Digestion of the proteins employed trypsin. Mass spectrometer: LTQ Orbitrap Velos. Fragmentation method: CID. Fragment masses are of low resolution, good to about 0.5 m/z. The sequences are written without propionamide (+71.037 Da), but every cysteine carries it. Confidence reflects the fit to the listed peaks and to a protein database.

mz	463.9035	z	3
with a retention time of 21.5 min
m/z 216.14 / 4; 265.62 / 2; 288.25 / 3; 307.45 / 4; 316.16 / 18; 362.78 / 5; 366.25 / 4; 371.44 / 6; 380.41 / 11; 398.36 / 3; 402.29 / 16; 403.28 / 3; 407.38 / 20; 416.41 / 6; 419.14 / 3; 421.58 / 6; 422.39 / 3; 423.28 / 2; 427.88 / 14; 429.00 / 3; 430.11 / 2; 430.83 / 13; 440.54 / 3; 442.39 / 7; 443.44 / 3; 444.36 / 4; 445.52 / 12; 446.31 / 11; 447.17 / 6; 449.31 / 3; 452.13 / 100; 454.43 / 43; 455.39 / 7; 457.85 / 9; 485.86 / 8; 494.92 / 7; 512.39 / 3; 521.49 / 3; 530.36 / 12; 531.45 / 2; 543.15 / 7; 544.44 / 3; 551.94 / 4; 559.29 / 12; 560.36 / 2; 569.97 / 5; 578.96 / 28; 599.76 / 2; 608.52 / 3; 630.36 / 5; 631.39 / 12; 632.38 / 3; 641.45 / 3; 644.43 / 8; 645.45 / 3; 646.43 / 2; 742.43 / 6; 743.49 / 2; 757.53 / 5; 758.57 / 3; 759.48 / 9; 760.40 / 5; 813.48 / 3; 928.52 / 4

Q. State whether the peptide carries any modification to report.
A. No, nothing to report.

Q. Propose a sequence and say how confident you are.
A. {"SKDIDAETQNLR": "confident, 99%"}

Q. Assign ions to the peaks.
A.
216.14,b2
288.25,y2
316.16,b6 2+ or y5 2+
380.41,b7 2+
402.29,y3
403.28,y3 iso1
407.38,y7-H2O 2+
430.83,b8 2+
444.36,b4
457.85,parent-H2O 3+
494.92,b9 2+
530.36,y4
531.45,y4 iso1
551.94,b10 2+
559.29,b5
560.36,b5 iso1
578.96,y10-H2O 2+
630.36,b6
631.39,y5
632.38,y5 iso1
759.48,b7

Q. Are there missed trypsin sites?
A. 1 found, after K2.

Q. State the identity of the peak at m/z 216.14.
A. You are looking at b2 at m/z 216.14, which corresponds to the first 2 residues (SK), charge 1+.

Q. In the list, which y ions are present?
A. y2, y3, y4 and y5.

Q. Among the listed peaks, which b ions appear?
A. b2, b4, b5, b6, b7, b8, b9 and b10.